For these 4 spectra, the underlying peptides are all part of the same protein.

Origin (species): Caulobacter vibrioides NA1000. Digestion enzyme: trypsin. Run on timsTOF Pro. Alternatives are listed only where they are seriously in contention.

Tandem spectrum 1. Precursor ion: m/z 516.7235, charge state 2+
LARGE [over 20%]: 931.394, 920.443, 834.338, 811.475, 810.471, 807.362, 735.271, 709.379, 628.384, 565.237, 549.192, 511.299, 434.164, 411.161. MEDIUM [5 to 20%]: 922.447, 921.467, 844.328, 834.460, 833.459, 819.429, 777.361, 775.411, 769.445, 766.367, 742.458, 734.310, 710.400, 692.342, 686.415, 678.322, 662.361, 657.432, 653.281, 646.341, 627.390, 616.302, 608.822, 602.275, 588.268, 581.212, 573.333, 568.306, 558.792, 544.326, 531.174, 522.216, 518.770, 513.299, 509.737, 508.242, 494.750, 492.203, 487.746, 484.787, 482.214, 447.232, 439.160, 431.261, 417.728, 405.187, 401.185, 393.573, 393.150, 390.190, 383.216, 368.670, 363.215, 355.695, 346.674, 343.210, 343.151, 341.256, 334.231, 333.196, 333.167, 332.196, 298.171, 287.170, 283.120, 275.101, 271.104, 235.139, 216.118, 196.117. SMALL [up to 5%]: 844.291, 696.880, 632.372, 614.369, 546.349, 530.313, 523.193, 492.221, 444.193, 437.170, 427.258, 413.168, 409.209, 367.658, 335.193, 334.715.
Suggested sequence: TPVWDYDH [0.99]
Explained peaks:
271.104 → y2+
434.164 → y3+
549.192 → y4+
275.101 → y4++
735.271 → y5+
834.338 → y6+
931.394 → y7+
298.171 → b3+
531.174 → y4-H2O+

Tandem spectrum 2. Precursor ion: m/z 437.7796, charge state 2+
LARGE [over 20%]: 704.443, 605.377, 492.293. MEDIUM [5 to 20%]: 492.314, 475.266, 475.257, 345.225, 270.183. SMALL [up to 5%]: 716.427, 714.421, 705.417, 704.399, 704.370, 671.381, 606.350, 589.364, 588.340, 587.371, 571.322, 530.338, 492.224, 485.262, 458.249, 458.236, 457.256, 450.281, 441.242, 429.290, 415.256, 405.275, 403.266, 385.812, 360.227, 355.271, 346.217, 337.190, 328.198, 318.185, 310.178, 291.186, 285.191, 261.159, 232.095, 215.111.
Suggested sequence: GLVIFGLR [0.98]
Explained peaks:
345.225 → y3+
492.293 → y4+
605.377 → y5+
704.443 → y6+
270.183 → b3+
530.338 → b5+
328.198 → y3-NH3+
475.266 → y4-NH3+
588.340 → y5-NH3+
261.159 → int IF
360.227 → int VIF

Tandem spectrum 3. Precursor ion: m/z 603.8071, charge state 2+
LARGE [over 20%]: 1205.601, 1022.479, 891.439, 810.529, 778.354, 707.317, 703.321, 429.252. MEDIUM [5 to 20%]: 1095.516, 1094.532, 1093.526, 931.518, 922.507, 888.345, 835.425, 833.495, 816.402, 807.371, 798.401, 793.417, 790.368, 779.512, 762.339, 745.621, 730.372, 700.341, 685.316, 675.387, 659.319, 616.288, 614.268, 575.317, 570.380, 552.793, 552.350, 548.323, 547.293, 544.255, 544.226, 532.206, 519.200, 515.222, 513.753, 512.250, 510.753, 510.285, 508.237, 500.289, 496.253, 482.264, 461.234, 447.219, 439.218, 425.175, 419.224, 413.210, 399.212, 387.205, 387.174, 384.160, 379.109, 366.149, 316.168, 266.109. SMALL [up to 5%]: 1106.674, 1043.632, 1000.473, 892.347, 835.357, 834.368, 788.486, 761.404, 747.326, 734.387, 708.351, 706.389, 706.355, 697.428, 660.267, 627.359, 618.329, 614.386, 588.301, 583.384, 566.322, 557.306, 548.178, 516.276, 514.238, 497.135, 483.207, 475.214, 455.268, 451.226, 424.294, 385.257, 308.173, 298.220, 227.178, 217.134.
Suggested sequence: IAMIAYMHSLG [0.99]
Explained peaks:
413.210 → y4+
544.255 → y5+
707.317 → y6+
778.354 → y7+
891.439 → y8+
1022.479 → y9+
316.168 → b3+
429.252 → b4+
500.289 → b5+
1000.473 → b9-H2O+
366.149 → int AYM
387.205 → int AMIA
519.200 → int YMHS

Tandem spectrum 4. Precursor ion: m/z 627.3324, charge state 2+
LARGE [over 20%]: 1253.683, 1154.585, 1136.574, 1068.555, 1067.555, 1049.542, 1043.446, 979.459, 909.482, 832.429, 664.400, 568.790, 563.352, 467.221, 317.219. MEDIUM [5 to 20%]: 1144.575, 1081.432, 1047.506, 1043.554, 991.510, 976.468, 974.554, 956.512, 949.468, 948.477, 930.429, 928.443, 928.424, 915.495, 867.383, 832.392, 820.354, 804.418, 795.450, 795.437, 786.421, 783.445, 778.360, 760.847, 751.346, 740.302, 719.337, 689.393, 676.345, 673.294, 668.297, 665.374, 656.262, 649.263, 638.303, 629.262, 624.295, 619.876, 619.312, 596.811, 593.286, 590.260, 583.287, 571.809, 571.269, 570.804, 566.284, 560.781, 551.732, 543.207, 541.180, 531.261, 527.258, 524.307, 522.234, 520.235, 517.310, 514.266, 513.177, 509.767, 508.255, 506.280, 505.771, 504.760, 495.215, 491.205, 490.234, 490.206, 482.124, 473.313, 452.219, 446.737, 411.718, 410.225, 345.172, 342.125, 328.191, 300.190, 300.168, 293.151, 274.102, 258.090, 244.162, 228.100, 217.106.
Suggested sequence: VSGTNMTFVGLK [0.99]
Explained peaks:
317.219 → y3+
563.352 → y5+
664.400 → y6+
795.437 → y7+
909.482 → y8+
505.771 → y9++
1067.555 → y10+
1154.585 → y11+
345.172 → b4+
590.260 → b6+
300.190 → y3-NH3+
446.737 → y8-NH3++
1049.542 → y10-H2O+
1136.574 → y11-H2O+
568.790 → y11-H2O++
673.294 → b7-H2O+
820.354 → b8-H2O+
976.468 → b10-H2O+
1068.555 → y10+ M+1

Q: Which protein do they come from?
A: Cytochrome c2 (CCNA_03030, A0A0H3CC26).

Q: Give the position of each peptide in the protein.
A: GLVIFGLR (17-24), TPVWDYDH (126-133), VSGTNMTFVGLK (145-156), IAMIAYMHSLG (162-172).

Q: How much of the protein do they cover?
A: 17% of the sequence (39 out of 228 residues).